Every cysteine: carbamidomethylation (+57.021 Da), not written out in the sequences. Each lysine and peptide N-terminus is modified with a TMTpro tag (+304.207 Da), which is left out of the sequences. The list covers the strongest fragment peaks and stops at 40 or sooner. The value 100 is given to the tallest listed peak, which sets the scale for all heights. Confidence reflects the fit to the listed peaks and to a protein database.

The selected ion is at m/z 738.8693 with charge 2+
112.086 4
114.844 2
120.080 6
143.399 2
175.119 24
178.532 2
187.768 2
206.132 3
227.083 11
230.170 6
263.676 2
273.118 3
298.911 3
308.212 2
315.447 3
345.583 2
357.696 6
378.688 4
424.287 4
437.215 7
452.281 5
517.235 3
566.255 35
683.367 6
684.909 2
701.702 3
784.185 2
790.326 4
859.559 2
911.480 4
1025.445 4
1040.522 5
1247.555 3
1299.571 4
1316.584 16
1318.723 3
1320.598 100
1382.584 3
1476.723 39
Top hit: FSSGIDEFDR (prob. 0.99)
Formula: C59[13C]7H98N14[15N]2O22
Calculated mass: 1475.7217 Da
Mass error: +1.6 ppm
Bond coverage: 5 of 9
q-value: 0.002
Precursor neutral mass: 1475.724 Da
Residues the ladder does not order: S2-G4, I5-D6, F8-D9
Ions assigned: immonium R-17 = 112.086 | immonium F = 120.080 | y1 = 175.119 | y2-17 = 273.118 | a1 = 424.287 | y3 = 437.215 | b1 = 452.281 | y4 = 566.255 | b4 = 683.367 | b6 = 911.480 | y9 = 1025.445 | b7 = 1040.522 | precursor = 1476.723

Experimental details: The protein sample was treated with trypsin for digestion. Spectra were acquired on Orbitrap Exploris 480. Note that fragments of known charge are reported as if singly charged.